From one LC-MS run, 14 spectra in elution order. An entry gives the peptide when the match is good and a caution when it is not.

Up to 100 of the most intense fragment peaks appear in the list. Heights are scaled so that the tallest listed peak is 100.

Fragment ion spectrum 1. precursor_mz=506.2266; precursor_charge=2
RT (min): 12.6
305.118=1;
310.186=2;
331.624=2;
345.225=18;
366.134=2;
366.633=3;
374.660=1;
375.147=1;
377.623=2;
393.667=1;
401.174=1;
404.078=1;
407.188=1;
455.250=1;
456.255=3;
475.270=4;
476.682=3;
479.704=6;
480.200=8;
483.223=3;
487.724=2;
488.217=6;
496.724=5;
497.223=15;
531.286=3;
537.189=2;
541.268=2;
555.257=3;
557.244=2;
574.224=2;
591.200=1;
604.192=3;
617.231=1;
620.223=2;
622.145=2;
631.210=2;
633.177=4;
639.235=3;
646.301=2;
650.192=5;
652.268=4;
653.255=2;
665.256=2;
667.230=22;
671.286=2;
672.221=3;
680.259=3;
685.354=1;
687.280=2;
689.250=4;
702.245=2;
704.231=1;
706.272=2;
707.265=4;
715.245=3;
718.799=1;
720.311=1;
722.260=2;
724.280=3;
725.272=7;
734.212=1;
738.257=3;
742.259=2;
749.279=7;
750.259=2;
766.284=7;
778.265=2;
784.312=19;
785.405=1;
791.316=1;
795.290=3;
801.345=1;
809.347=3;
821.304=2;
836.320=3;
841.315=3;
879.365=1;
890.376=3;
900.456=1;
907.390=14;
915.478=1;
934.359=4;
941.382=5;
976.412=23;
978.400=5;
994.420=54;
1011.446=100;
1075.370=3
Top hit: NINDGEAVR plus an aluminium ion in place of three protons (+23.958 Da), site not determined
Probability correct: 90%
From protein: SusC-like TonB-dependent receptor (Fjoh_0403, A5FMY7)
Residues: 767-775
Peak labels:
y3 345.225
y5 531.286
y7 784.312
b6 667.230
b7 738.257
y4-H2O 456.255
y6-H2O 652.268
y6-NH3 653.255
b6-NH3 650.192
prec-H2O²⁺ 497.223

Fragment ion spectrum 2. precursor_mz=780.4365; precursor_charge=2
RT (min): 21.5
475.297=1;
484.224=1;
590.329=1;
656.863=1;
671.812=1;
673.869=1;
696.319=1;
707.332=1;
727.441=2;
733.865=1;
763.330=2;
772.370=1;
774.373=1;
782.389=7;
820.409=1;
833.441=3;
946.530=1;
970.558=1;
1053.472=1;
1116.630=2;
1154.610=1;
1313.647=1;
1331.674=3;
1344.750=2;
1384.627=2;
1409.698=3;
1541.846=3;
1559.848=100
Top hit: SKVEGLIKDN(deam)NLTK
Probability correct: 80%
Close rivals: SKVEGLIKDNN(deam)LTK 10%
The doubt is over which residue is modified.
From protein: Outer membrane protein assembly factor BamA (BKM63_09440, A0A1J7BTF1)
Residues: 149-162
Peak labels under the best match:
y4 475.297
y7 833.441
y8 946.530
y10 1116.630
y12 1344.750
b7 727.441
b9 970.558
b12²⁺ 656.863

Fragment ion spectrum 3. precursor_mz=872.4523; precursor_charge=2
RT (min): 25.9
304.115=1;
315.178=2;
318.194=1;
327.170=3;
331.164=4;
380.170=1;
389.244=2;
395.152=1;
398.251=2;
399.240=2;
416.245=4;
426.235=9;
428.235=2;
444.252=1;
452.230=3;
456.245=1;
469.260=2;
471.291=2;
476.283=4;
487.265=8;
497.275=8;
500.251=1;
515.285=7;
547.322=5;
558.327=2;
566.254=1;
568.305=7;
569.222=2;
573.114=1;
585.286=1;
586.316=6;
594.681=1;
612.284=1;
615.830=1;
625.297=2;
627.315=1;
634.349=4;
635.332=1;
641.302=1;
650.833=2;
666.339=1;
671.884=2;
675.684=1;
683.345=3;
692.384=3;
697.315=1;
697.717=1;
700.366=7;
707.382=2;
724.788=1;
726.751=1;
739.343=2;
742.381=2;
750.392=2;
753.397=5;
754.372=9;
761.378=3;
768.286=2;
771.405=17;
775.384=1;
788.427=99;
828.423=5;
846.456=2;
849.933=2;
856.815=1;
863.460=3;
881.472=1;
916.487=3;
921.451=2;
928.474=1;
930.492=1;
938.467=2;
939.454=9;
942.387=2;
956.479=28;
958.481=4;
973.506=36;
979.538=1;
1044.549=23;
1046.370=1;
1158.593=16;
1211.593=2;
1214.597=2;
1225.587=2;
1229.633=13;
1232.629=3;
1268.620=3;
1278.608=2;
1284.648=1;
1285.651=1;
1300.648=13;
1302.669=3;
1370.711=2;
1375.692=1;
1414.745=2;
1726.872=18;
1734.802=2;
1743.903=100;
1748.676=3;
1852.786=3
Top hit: SGVSIAANAGQPGSASTIR
Probability correct: 99%
Modifications: none
Error: -0.6 ppm
Bond coverage: 12 of 18
From protein: TonB-linked outer membrane protein, SusC/RagA family (SAMN05444388_101374, A0A1M5GE35)
Residues: 147-165
Peak labels:
y3 389.244
y4 476.283
y5 547.322
y6 634.349
y8 788.427
y9 916.487
y10 973.506
y10²⁺ 487.265
y11 1044.549
y12 1158.593
y13 1229.633
y14 1300.648
y14²⁺ 650.833
y15²⁺ 707.382
b4 331.164
b5 444.252
b6 515.285
b7 586.316
b8 700.366
b9 771.405
b10 828.423
b11 956.479
b15 1268.620
y13-H2O 1211.593
y16-NH3²⁺ 742.381
b5-H2O 426.235
b6-H2O 497.275
b7-H2O 568.305
b8-NH3 683.345
b9-H2O 753.397
b9-NH3 754.372
b11-H2O 938.467
b11-NH3 939.454
a7 558.327
prec-H2O²⁺ 863.460
prec 1743.903

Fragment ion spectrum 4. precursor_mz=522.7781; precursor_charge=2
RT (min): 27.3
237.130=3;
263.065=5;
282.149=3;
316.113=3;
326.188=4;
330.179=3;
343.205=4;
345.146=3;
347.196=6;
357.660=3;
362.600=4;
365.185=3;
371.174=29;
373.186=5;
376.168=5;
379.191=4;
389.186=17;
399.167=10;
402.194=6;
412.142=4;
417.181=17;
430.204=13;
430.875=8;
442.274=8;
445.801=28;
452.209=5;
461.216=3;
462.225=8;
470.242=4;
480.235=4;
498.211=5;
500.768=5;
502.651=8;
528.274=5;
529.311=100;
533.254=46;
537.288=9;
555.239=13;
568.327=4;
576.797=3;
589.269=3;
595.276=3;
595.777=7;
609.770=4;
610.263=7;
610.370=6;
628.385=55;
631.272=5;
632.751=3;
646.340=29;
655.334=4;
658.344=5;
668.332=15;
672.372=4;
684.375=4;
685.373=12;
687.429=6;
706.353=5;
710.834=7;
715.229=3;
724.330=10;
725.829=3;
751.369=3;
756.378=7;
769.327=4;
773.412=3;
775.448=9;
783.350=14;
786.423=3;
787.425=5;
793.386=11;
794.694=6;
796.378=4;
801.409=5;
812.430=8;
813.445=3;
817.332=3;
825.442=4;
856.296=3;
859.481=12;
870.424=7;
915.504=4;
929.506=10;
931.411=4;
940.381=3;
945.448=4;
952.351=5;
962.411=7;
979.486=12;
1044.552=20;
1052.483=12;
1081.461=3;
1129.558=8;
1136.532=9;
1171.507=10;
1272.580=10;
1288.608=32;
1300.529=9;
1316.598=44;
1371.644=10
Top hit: EGT(-h2o)FVSVPAR
Probability correct: 75%
Close rivals: E(-h2o)GTFVSVPAR 15%
The doubt is over which residue is modified.
From protein: Small ribosomal subunit protein uS4 (rpsD, A5FN16)
Residues: 174-183
Peak labels under the best match:
y3 343.205
y4 442.274
y5 529.311
y6 628.385
y7 775.448
y9 915.504
b4 417.181
b9 870.424
y3-NH3 326.188
y6-H2O 610.370
b4-H2O 399.167
prec 1044.552
int T(-h2o)FV 330.179

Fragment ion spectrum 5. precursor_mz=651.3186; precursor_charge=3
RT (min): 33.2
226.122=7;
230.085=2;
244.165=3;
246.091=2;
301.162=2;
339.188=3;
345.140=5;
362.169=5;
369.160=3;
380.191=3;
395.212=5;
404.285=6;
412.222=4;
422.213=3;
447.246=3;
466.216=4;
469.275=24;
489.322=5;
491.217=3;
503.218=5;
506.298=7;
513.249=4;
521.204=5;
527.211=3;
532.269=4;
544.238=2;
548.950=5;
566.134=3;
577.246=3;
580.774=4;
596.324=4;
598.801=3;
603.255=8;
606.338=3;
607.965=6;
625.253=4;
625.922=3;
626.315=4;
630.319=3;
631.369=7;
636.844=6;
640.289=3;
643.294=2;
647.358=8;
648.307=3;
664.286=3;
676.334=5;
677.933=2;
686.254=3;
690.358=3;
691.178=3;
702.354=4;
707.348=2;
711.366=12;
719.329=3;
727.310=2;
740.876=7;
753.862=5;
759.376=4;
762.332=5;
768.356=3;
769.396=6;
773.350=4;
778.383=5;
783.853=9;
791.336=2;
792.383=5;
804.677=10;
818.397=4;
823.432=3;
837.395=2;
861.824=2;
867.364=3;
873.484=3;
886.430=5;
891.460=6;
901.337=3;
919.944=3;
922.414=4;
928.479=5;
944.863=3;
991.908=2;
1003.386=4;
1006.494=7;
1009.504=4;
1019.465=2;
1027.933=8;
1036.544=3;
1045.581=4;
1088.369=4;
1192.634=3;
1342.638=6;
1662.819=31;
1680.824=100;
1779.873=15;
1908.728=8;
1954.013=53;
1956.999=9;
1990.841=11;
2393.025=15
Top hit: GDVPYTEALDIDGHPQPK
Probability correct: 99%
Modifications: none
Error: +0.8 ppm
Bond coverage: 10 of 17
From protein: RagB/SusD domain protein (Fjoh_0404, A5FMX2)
Residues: 150-167
Peak labels:
y2 244.165
y4 469.275
y5 606.338
y7 778.383
y8 891.460
y9 1006.494
y14²⁺ 792.383
y15 1680.824
y16 1779.873
b7 762.332
y13-NH3²⁺ 702.354
y15-H2O 1662.819
int PYT 362.169

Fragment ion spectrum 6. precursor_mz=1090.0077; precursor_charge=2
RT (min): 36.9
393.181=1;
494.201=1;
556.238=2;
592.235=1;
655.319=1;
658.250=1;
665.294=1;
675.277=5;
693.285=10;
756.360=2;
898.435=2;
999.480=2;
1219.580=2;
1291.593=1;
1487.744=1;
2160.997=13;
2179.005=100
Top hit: YQADNTPVAGYTAATVYMDK
Probability correct: 90%
Modifications: none
Error: +3.2 ppm
Bond coverage: 9 of 19
From protein: TonB-dependent Receptor Plug Domain (SAMN05444388_10978, A0A1M5S0F2)
Residues: 774-793
Peak labels:
y3 393.181
y4 556.238
y5 655.319
y6 756.360
y8 898.435
y9 999.480
y11 1219.580
b5 592.235
b6 693.285
b6-H2O 675.277
a6 665.294
prec 2179.005

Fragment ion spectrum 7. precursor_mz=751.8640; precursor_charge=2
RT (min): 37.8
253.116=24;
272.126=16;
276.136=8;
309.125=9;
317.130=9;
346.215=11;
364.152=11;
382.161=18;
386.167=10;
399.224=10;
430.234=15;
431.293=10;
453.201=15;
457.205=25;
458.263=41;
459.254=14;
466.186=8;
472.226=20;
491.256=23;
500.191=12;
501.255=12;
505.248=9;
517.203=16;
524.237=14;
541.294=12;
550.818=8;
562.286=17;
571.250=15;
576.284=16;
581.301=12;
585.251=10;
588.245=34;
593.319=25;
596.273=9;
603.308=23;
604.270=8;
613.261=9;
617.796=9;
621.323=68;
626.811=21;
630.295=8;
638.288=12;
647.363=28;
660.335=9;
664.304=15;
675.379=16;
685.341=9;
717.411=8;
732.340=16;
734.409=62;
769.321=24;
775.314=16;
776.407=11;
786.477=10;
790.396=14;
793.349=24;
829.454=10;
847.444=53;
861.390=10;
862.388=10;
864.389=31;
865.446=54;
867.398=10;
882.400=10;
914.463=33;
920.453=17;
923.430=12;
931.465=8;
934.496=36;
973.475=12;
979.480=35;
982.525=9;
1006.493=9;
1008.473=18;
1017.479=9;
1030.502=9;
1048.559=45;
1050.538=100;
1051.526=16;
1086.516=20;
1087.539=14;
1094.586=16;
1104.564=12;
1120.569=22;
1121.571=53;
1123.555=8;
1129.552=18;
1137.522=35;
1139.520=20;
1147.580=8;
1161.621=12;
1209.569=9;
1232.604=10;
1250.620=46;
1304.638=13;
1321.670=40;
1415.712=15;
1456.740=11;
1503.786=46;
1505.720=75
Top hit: SKEIYLMNAAEAY
Probability correct: 99%
Modifications: none
Error: +0.8 ppm
Bond coverage: 10 of 12
From protein: Susd and RagB outer membrane lipoprotein (SAMN05444388_10227, A0A1M5IBB6)
Residues: 342-354
Peak labels:
y2 253.116
y3 382.161
y4 453.201
y5 524.237
y6 638.288
y7 769.321
y8 882.400
y12 1415.712
b4 458.263
b5 621.323
b6 734.409
b7 865.446
b8 979.480
b9 1050.538
b10 1121.571
b11 1250.620
b12 1321.670
y3-H2O 364.152
y8-H2O 864.389
b5-H2O 603.308
b7-H2O 847.444
b11-H2O 1232.604
b12-NH3 1304.638
int AAE 272.126
int MNA 317.130
int NAAE 386.167

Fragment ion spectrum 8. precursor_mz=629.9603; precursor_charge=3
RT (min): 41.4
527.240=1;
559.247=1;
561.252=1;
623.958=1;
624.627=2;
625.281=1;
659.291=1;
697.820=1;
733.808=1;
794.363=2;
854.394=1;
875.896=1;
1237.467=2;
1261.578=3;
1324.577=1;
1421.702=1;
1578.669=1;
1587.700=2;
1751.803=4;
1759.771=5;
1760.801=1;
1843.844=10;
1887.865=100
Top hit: HYLMNIPTNDIDLYK and a calcium ion in place of two protons (+37.947 Da), position not fixed by the fragments
Probability correct: 40%
Peak labels:
y13²⁺ 794.363
y14²⁺ 875.896
b5 659.291
b13 1578.669
b4-H2O 527.240
prec-H2O³⁺ 623.958
prec 1887.865

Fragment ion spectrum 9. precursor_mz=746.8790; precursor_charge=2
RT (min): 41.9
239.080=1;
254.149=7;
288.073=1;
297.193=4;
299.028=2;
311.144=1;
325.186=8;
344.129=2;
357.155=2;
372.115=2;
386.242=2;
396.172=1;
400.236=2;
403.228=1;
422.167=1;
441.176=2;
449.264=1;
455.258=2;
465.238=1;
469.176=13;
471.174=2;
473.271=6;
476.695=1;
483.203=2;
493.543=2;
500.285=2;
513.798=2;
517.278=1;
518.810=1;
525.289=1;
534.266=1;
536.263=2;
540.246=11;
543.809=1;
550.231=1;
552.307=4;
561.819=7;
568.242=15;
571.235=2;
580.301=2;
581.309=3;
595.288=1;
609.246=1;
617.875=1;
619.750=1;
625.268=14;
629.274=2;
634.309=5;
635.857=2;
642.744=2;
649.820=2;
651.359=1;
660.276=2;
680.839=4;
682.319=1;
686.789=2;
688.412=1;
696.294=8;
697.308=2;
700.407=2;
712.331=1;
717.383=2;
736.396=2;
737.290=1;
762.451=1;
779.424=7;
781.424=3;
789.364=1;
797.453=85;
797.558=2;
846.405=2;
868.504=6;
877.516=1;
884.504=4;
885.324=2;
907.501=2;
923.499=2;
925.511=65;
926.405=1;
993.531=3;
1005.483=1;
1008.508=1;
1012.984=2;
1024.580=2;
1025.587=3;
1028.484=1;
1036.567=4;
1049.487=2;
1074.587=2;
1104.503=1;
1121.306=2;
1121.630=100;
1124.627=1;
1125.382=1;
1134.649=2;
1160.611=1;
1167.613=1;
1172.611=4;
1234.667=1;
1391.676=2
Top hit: C(pyrocam)DIPVGAPLNSPAAK
Probability correct: 70%
Peak labels:
y4 386.242
y5 473.271
y7 700.407
y8 797.453
y9 868.504
y10 925.511
y11 1024.580
y12 1121.630
b3 372.115
b4 469.176
b5 568.242
b6 625.268
b7 696.294
y5-H2O 455.258
y10-H2O 907.501
y12-H2O²⁺ 552.307
b5-H2O 550.231
a3 344.129
a5 540.246
int PVG 254.149
int PLN 325.186
y11 isotope 1025.587

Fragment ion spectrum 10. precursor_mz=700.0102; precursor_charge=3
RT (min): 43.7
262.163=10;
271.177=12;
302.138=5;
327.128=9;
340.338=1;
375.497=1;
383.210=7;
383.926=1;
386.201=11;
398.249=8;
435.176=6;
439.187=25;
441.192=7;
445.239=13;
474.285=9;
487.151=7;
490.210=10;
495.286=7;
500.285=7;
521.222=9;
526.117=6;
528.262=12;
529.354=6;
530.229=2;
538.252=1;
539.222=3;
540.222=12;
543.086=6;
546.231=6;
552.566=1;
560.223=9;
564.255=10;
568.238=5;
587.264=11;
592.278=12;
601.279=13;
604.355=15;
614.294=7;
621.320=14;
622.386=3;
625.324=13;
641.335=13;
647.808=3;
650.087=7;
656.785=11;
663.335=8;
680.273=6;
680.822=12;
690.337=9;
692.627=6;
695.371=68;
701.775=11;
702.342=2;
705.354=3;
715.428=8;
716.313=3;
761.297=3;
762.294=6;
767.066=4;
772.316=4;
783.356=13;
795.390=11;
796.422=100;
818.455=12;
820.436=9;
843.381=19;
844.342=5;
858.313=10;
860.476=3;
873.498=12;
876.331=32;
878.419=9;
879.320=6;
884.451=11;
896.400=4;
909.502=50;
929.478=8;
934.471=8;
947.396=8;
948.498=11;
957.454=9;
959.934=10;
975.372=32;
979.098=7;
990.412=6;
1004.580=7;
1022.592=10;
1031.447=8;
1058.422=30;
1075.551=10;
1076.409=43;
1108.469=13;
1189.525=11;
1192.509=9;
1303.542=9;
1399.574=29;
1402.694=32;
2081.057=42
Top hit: MHFETDDVTLLTGQISYK
Probability correct: 90%
Modifications: none
Error: -0.0 ppm
Bond coverage: 7 of 17
From protein: YaiO beta-barrel domain-containing protein (Fjoh_3923, A5FCY8)
Residues: 280-297
Peak labels:
y6 695.371
y7 796.422
y8 909.502
y9 1022.592
b6 761.297
b7 876.331
b8 975.372
b10 1189.525
b12²⁺ 702.342
y5-NH3 621.320
y9-H2O 1004.580
b7-H2O 858.313
b9-H2O 1058.422
a8 947.396

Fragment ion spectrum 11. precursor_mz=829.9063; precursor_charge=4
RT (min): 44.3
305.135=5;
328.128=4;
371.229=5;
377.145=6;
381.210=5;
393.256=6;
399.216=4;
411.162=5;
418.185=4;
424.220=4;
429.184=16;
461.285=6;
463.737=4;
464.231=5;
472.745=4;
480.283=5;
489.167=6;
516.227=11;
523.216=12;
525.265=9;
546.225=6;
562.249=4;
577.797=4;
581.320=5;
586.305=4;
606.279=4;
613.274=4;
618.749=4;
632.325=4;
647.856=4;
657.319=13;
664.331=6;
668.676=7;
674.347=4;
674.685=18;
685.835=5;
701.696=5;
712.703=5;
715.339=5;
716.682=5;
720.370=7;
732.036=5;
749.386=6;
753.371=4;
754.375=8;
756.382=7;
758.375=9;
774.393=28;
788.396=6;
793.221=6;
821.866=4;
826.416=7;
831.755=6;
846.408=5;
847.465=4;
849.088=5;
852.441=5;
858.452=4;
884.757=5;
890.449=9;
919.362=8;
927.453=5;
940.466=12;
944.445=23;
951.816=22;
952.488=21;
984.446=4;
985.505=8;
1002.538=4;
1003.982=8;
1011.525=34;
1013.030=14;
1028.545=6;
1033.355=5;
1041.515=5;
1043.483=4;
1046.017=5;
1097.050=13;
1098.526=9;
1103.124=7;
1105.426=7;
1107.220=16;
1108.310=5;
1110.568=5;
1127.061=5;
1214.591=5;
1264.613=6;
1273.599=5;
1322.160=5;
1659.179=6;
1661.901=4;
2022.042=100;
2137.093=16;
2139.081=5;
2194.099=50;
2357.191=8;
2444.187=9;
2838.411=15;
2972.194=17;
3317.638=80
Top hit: none found

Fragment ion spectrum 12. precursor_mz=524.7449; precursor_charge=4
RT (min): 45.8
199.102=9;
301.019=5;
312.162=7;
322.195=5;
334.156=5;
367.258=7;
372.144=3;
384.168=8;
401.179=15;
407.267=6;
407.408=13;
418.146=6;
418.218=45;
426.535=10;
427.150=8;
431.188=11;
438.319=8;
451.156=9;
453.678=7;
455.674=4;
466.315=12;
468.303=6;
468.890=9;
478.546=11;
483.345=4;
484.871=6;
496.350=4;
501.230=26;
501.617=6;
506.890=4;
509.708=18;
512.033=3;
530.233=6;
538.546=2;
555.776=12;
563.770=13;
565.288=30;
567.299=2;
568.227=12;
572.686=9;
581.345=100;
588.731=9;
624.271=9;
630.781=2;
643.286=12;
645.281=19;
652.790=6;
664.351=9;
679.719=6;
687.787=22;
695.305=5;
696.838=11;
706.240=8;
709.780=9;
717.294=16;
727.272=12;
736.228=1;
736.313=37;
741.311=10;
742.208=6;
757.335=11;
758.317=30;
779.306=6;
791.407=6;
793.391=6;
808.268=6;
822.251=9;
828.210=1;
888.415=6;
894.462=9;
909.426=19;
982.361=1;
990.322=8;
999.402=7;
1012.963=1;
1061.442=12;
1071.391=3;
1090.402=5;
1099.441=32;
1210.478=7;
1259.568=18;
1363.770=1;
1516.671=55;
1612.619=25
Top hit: RLPVDPEIDETEVFWGR and a calcium ion in place of two protons (+37.947 Da), position not fixed by the fragments
Probability correct: 90%
Peak labels:
y3 418.218
y4 565.288
y5 664.351
y6 793.391
y7 894.462
y8 1061.442
y9²⁺ 588.731
y10²⁺ 645.281
y12²⁺ 758.317
b4 466.315
b5 581.345
b11-H2O²⁺ 643.286
b13-H2O²⁺ 757.335
a4 438.319

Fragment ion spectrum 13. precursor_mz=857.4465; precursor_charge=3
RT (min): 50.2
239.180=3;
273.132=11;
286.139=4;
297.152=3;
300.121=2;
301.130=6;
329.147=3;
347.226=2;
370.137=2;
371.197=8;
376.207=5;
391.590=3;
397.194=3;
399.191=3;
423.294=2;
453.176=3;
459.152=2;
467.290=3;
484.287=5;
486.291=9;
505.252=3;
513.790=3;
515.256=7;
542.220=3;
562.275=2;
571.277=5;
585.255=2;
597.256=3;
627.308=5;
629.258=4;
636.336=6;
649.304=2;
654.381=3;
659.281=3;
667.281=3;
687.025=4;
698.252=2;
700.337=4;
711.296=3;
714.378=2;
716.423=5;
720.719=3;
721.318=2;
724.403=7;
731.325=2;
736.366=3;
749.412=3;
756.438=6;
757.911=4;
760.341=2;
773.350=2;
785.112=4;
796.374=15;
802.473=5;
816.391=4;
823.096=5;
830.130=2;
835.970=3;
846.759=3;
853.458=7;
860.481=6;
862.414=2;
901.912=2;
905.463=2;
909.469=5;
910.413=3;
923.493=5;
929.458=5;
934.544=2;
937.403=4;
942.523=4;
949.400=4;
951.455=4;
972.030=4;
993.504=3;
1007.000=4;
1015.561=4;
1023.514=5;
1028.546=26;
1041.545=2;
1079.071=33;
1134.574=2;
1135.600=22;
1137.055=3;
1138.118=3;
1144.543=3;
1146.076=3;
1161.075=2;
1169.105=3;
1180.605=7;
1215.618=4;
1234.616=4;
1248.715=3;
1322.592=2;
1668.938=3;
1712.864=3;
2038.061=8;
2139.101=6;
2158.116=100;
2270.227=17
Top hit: NWITN(deam)GNTASVYLVIAQTHPELK
Probability correct: 85%
Modifications: deamidation on N5
Error: +0.0 ppm
Bond coverage: 9 of 22
From protein: Cyclohex-1-ene-1-carbonyl-CoA dehydrogenase (SAMN05444388_103441, A0A1M5LF86)
Residues: 155-177
Peak labels:
y4 486.291
y6 724.403
y8 923.493
y11 1248.715
y15 1668.938
y17²⁺ 942.523
y19²⁺ 1028.546
y20²⁺ 1079.071
y21 2270.227
y21²⁺ 1135.600
b2 301.130
b4 515.256
b12 1322.592
y19-H2O 2038.061
y20-H2O 2139.101
b3-NH3 397.194
a2 273.132

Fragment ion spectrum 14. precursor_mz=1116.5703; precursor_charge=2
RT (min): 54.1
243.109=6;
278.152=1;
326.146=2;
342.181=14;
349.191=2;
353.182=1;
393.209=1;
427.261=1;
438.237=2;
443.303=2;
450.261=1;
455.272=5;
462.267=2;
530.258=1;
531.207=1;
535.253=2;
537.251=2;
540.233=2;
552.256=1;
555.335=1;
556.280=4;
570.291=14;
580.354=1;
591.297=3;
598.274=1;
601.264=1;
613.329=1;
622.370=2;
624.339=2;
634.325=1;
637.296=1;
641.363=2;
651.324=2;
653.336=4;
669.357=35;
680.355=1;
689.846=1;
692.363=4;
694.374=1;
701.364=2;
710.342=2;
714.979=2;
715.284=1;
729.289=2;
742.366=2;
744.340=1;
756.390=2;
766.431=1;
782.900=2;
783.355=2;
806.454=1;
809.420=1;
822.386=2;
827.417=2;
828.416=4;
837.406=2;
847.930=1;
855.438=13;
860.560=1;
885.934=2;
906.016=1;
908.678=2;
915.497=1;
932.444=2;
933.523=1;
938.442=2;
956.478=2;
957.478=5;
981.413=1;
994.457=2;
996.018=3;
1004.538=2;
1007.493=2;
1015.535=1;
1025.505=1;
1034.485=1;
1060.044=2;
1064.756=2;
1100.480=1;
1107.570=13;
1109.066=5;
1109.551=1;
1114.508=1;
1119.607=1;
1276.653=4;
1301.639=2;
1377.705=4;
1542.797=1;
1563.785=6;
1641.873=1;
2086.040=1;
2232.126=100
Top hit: NQVIDVWTSANAQLTELAMK
Probability correct: 99%
Modifications: none
Error: +0.2 ppm
Bond coverage: 13 of 19
From protein: DNA-directed RNA polymerase subunit beta' (rpoC, A5FIJ4)
Residues: 700-719
Peak labels:
y2 278.152
y3 349.191
y4 462.267
y6 692.363
y8 933.523
y9 1004.538
y12 1276.653
y13 1377.705
y14 1563.785
b2 243.109
b3 342.181
b5 570.291
b6 669.357
b7 855.438
b8 956.478
b19 2086.040
y8-H2O 915.497
y13-H2O²⁺ 680.355
b4-NH3 438.237
b9-H2O 1025.505
a6 641.363
prec-H2O²⁺ 1107.570
prec 2232.126

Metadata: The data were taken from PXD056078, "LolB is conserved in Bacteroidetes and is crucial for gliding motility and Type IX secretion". Sample from Flavobacterium johnsoniae. Proteins were digested with trypsin. MS instrument: timsTOF Pro.